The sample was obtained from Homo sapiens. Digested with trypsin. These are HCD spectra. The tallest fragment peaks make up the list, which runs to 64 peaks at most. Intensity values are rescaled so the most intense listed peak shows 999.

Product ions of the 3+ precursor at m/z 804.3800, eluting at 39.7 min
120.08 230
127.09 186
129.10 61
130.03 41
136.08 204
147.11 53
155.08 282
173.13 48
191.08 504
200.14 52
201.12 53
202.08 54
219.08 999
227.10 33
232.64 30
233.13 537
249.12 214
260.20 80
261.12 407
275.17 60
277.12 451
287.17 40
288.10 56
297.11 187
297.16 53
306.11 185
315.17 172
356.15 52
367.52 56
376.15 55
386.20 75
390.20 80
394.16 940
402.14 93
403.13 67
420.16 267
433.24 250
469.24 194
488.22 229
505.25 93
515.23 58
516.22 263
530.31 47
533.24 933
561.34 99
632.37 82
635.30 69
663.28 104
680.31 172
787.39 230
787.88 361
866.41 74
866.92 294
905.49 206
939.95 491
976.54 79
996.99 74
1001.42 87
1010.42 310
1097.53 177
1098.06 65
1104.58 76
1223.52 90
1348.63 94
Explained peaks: 147.11 = y1, 275.17 = y3, 433.24 = y5, 561.34 = y6, 632.37 = y7, 905.49 = y9, 1104.58 = y11, 787.39 = y15^2+, 939.95 = y18^2+, 219.08 = b2, 306.11 = b3, 420.16 = b4, 533.24 = b5, 680.31 = b6, 129.10 = y1-H2O, 200.14 = y2-H2O, 201.12 = y2-NH3, 155.08 = b2-CH4SO, 288.10 = b3-H2O, 402.14 = b4-H2O, 403.13 = b4-NH3, 469.24 = b5-CH4SO, 515.23 = b5-H2O, 516.22 = b5-NH3, 663.28 = b6-NH3, 191.08 = a2, 505.25 = a5, 202.08 = internal-SN, 227.10 = internal-PE, 287.17 = internal-AKS, 297.16 = internal-SNI-H2O, 315.17 = internal-SNI, 386.20 = internal-ASNI, 120.08 = imm. F, 787.88 = y15^2+ M+1
Best hit: M[Oxidation]ASNIFGTPEENQASWAKSAGAK
Assignment confidence: 99%
PTMs: oxidation on M1
Molecular formula: C103H159N29O36S
Monoisotopic mass: 2410.1223 Da
Intensity explained: 57%
Protein match: Jupiter microtubule associated homolog 1 (JPT1, Q9UK76)
Location: 47-69
Observed mass: 2410.118 Da